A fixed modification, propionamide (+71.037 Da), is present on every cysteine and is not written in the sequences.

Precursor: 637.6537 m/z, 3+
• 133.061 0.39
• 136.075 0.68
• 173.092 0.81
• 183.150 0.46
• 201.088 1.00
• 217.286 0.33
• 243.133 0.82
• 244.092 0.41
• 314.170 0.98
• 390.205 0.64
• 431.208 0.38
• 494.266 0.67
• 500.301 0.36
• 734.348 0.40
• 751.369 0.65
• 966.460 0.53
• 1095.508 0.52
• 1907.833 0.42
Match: AELLEFLESQQESM(+15.99)IK
Match probability: 90%
Modifications: oxidation on M14
Protein match: DnaJ heat shock protein family (Hsp40) member C13 (DNAJC13, A0AAA9SZH0)
Location: 1709-1724
Protein's organism: Bos taurus
Observed mass: 1909.939 Da
Order not fixed by the main ion series: A1-E2, L4-L7, S9-Q10, Q11-E12, S13-K16
What each peak is: 173.092 [a2] | 201.088 [b2] | 243.133 [internal EL] | 314.170 [b3] | 390.205 [y3-NH3] | 431.208 [y7-H2O^2+] | 494.266 [y4] | 734.348 [y6-NH3] | 751.369 [y6] | 966.460 [y8] | 1095.508 [y9]

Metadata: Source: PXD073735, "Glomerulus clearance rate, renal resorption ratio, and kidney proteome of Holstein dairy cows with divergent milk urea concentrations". The origin of the sample is Bos taurus. Enzyme used for proteolysis: trypsin. The instrument in this experiment was Q Exactive HF.